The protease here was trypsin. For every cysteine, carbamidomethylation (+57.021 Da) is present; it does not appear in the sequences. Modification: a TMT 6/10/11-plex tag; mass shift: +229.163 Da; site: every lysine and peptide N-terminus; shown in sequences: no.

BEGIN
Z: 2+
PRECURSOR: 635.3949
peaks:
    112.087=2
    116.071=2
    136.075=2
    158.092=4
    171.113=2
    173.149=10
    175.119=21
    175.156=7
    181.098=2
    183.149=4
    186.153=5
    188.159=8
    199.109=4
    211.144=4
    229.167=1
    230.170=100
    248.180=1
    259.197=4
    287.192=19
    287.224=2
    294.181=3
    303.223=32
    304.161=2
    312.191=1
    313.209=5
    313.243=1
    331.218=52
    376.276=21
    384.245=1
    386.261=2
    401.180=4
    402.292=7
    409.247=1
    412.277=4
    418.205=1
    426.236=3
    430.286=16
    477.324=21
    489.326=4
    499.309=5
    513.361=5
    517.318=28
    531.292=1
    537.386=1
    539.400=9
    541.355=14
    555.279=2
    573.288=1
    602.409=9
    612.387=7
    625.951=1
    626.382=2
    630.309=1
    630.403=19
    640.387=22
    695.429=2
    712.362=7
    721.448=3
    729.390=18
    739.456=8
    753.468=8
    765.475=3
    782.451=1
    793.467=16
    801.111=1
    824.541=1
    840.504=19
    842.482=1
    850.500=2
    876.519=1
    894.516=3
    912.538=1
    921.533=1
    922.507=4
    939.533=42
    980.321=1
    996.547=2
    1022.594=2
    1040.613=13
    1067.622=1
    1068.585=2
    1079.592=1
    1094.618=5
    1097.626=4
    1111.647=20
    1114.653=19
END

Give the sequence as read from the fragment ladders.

The precursor appears at m/z 635.3949 with charge 2+; its neutral mass is 1268.775 Da.

y series | from C-terminus | start H2O + H+ (19.018):
y1 376.276: +357.258 = K(+229.16)
y2 477.324: +101.048 = T
y3 640.387: +163.063 = Y
y4 753.468: +113.081 = L/I
y5 840.504: +87.036 = S
MH+ exceeds the last y ion by 429.28, corresponding to perhaps L/I + S, or T + V, after taking off the terminal +229.16 (order unknown)

b series, read from the N-terminus, beginning at a proton (1.007):
b1 331.218: +330.211 = T with the terminal +229.16
b2 430.286: +99.068 = V
b3 517.318: +87.032 = S
b4 630.403: +113.085 = L/I
b5 793.467: +163.064 = Y
b6 894.516: +101.049 = T
Delta (MH+ - H2O - last b): 357.26 = K(+229.16)

With a calculated mass of 1268.775 Da, TVSLYTK is the matched peptide. The masses do not tell L from I, so that choice is not read from the ladders.

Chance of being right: 99%
What each peak is: whole tag at 230.170 | b1 at 331.218 | a1 at 303.223 | b3 at 517.318 | y3 at 640.387 | y2 at 477.324 | y1 at 376.276 | b4 at 630.403 | y5 at 840.504 | b5 at 793.467 | b2 at 430.286 | a4 at 602.409 | y4 at 753.468 | b4-H2O at 612.387 | a2 at 402.292 | b3-H2O at 499.309 | a3 at 489.326 | b2-H2O at 412.277 | b6 at 894.516 | a5 at 765.475 | immonium Y at 136.075